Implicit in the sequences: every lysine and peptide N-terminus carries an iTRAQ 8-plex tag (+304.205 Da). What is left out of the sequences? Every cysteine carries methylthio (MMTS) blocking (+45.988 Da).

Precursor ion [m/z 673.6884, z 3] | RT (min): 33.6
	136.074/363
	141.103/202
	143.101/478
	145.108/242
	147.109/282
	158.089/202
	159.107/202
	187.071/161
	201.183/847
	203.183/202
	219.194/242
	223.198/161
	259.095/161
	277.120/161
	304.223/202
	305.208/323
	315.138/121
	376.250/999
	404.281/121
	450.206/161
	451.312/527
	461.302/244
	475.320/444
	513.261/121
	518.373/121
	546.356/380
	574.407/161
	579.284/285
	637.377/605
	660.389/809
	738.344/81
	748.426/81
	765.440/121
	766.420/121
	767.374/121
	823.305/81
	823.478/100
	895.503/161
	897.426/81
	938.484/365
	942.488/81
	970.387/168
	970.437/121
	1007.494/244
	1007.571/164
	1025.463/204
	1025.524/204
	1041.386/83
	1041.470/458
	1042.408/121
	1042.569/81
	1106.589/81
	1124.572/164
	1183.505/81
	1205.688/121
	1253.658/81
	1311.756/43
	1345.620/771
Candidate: AVANYDSVEEGEK (99%)
Elemental formula: C73[13C]14H139N21[15N]2O31
Matched intensity: 41%
Taxon: Homo sapiens
Stretches of unproven order: G11-E12
Annotation: 451.312 y1, 637.377 y3, 766.420 y4, 376.250 b1, 475.320 b2, 546.356 b3, 660.389 b4, 823.478 b5, 938.484 b6, 1025.524 b7, 1124.572 b8, 748.426 y4-H2O, 1007.494 b7-H2O, 1106.589 b8-H2O, 136.074 imm Y, 305.208 tag ion

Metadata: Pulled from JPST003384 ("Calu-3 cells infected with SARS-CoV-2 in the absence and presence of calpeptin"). Source organism: Homo sapiens. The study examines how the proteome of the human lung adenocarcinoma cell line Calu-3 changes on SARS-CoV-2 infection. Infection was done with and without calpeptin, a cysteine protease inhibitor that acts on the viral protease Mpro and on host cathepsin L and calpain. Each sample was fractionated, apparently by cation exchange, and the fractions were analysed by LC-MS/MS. Protease used: trypsin. The instrument in this experiment was TripleTOF 5600.